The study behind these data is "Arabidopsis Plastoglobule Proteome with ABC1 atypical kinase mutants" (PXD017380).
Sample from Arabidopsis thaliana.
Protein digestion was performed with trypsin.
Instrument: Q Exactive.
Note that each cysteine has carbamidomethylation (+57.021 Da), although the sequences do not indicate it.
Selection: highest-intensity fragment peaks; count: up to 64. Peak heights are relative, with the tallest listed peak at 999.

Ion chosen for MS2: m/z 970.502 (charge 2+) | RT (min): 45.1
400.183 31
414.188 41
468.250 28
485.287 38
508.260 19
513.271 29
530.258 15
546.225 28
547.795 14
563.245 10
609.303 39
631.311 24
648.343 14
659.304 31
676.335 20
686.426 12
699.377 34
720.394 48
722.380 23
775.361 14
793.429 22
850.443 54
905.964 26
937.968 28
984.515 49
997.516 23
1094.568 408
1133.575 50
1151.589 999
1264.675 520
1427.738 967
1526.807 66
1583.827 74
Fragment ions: 508.260 -> y4, 609.303 -> y5, 722.380 -> y6, 793.429 -> y7, 850.443 -> y8, 997.516 -> y9, 1094.568 -> y10, 547.795 -> y10++, 1151.589 -> y11, 1264.675 -> y12, 1427.738 -> y13, 1526.807 -> y14, 1583.827 -> y15, 513.271 -> b5, 676.335 -> b6, 1133.575 -> y11-H2O, 659.304 -> b6-NH3, 648.343 -> a6, 400.183 -> ENGV internal
ID: IENGVYLGPFGALTFEGR
Certainty: almost certain, 99%
Alternatives: -
PTMs: none
Molecular formula: C90H134N22O26
Backbone bonds with an ion: 12 of 17
Precursor neutral mass: 1938.989 Da